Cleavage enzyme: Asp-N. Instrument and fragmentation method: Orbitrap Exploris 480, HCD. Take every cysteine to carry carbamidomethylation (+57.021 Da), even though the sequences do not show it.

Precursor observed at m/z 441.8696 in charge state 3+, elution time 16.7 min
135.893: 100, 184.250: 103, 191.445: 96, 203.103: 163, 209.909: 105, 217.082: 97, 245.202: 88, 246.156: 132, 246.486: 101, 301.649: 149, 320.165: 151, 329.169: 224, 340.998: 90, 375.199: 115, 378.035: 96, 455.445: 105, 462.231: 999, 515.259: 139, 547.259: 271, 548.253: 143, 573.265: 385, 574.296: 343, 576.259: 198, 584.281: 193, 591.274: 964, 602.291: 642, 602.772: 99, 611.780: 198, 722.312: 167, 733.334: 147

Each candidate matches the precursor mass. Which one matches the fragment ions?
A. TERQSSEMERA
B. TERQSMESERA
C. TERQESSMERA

B - TERQSMESERA.

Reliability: 99%
Explained peaks: 203.103 (a(2)), 217.082 (int. ES), 246.156 (y(2)), 301.649 (b(5)++), 375.199 (y(3)), 462.231 (y(4)), 515.259 (b(4)), 547.259 (y(9)++), 573.265 (y(5)-H2O), 574.296 (a(5)), 584.281 (b(5)-H2O), 591.274 (y(5)), 602.291 (b(5)), 602.772 (y(10)-H2O++), 611.780 (y(10)++), 722.312 (y(6)), 733.334 (b(6))